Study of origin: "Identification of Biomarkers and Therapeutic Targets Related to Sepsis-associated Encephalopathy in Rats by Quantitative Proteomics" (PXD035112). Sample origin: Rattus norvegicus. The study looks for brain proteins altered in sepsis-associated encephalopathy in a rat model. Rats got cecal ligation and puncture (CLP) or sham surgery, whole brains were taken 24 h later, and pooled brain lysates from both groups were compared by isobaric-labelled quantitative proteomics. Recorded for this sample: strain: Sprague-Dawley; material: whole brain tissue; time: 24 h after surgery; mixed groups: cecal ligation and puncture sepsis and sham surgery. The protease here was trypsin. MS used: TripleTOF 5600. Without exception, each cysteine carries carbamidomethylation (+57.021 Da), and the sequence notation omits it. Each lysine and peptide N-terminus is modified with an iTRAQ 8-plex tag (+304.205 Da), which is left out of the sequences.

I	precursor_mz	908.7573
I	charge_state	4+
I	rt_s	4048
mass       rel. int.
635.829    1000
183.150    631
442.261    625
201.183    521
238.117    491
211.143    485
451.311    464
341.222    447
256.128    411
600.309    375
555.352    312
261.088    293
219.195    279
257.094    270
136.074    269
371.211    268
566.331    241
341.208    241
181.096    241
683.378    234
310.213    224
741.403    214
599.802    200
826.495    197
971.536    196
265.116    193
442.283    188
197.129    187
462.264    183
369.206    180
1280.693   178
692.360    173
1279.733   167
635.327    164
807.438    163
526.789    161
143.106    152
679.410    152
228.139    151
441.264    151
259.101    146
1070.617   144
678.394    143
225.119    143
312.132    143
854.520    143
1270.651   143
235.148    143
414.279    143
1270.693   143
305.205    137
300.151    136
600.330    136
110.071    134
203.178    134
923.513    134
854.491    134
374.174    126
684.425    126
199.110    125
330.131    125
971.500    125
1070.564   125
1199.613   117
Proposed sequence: HLEGLSEEAIMELNLPTGIPIVYELDK (prob. 0.90)
Elemental formula: C150[13C]14H267N37[15N]2O50S
Calculated monoisotopic mass: 3630.9680 Da
Explained intensity: 37%
Bond coverage: 8 of 26
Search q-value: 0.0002
Protein: Phosphoglycerate mutase 1 (Pgam1, P25113)
Species: Rattus norvegicus
Residues whose order the peaks leave open: H1-L2, E3-G4, S6-E7, I10-V22, Y23-D26
Matched peaks: 635.829 b(9)++ | 238.117 internal PTG-H2O | 451.311 y(1)+ | 256.128 internal PTG | 600.309 b(8)++ | 555.352 b(2)+ | 136.074 Y immonium | 371.211 b(4)++ | 310.213 internal PIV | 971.536 y(5)+ | 462.264 b(6)-H2O++ | 526.789 b(7)-H2O++ | 1270.651 b(9)+ | 414.279 a(1)+ | 300.151 internal LEG | 110.071 H immonium | 923.513 b(6)-H2O+ | 854.491 b(5)+ | 374.174 internal IME | 1070.564 b(7)+ | 1199.613 b(8)+